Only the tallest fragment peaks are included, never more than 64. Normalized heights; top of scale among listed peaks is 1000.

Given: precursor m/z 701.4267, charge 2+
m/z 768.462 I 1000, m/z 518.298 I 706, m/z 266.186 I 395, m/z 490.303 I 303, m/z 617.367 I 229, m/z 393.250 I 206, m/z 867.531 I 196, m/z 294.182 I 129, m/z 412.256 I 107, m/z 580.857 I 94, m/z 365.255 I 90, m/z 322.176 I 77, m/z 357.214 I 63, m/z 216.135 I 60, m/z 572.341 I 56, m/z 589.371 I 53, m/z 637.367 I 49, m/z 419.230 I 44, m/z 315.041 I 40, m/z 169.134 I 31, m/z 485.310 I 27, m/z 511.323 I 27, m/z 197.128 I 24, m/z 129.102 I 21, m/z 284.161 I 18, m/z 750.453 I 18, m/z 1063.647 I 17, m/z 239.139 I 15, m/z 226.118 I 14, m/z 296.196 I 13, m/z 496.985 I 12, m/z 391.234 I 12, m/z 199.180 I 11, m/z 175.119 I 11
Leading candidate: QLPPVVPVSKPGAL
Assignment confidence: 99%
Alternative assignments: none found
PTMs: none
Mass error: -0.2 ppm
Explained intensity: 84%
From protein: Telethonin (TCAP, O15273)
Position in protein: 139-152
Taxon: Homo sapiens
Annotated peaks:
m/z 768.462 I 1000 (y8), m/z 518.298 I 706 (b5-NH3), m/z 266.186 I 395 (none), m/z 490.303 I 303 (internal PPVVP), m/z 617.367 I 229 (b6-NH3), m/z 393.250 I 206 (internal PPVV), m/z 867.531 I 196 (y9), m/z 294.182 I 129 (internal PPV), m/z 412.256 I 107 (internal PVSK), m/z 580.857 I 94 (y12 2+), m/z 365.255 I 90 (none), m/z 322.176 I 77 (b3-NH3), m/z 357.214 I 63 (y4), m/z 216.135 I 60 (internal SK), m/z 572.341 I 56 (y6), m/z 589.371 I 53 (internal PPVVPV), m/z 637.367 I 49 (none), m/z 419.230 I 44 (b4-NH3), m/z 315.041 I 40 (none), m/z 169.134 I 31 (internal PV-CO), m/z 485.310 I 27 (y5), m/z 511.323 I 27 (none), m/z 197.128 I 24 (internal PV), m/z 129.102 I 21 (none), m/z 284.161 I 18 (internal PVS), m/z 750.453 I 18 (y8-H2O), m/z 1063.647 I 17 (y11), m/z 239.139 I 15 (none), m/z 226.118 I 14 (internal PGA), m/z 296.196 I 13 (internal PVV), m/z 496.985 I 12 (none), m/z 391.234 I 12 (none), m/z 199.180 I 11 (none), m/z 175.119 I 11 (none)

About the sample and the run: Sample source (organism): Homo sapiens. Fragmentation | HCD.